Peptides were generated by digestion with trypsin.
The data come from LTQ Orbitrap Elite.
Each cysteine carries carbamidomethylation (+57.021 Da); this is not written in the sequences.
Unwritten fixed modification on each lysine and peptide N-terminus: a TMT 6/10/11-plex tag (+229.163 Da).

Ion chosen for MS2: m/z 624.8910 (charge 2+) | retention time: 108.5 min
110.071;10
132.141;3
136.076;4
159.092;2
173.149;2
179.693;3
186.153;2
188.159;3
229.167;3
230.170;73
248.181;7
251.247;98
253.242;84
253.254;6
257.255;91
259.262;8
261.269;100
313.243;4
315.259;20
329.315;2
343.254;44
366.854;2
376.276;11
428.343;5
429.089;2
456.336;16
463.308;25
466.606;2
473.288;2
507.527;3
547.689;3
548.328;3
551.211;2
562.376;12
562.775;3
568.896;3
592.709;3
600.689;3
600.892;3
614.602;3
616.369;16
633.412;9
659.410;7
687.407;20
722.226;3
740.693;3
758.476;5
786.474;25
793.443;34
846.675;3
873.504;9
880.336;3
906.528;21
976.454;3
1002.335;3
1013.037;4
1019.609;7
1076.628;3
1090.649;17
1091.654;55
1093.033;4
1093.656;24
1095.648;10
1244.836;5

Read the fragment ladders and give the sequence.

Precursor at m/z 624.8910 and 2+, hence neutral mass 1247.767 Da.

Start at 19.018 (water plus a proton) and follow the y series from the C-terminus:
y1 376.276: +357.258 = K(+229.16)
y2 463.308: +87.032 = S
y3 562.376: +99.068 = V
y4 633.412: +71.036 = A
y5 793.443: +160.031 = C(+57.02)
y6 906.528: +113.085 = L/I
From the final y ion to the whole peptide (MH+): 342.25 = L/I with the terminal +229.16

The b ions, taken from the N-terminus, build up from a proton (1.007):
b1 343.254: +342.247 = L/I with the terminal +229.16
b2 456.336: +113.082 = L/I
b3 616.369: +160.033 = C(+57.02)
b4 687.407: +71.038 = A
b5 786.474: +99.067 = V
b6 873.504: +87.030 = S
Interval from the last b ion to the full peptide (MH+ less H2O): 357.26 = K(+229.16)

Record: peptide LICAVSK, matched; mass 1247.768 Da, calculated. Telling L from I takes more than these masses.

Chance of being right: 0.99
Assignments:
ion	m/z
y1+ +K	376.276
y2+ +S	463.308
y3+ +V	562.376
y4+ +A	633.412
y5+ +C	793.443
y6+ +I	906.528
b1+ +L	343.254
b2+ +I	456.336
b3+ +C	616.369
b4+ +A	687.407
b5+ +V	786.474
b6+ +S	873.504
a1+	315.259
a2+	428.343
a4+	659.410
a5+	758.476
intact tag	230.170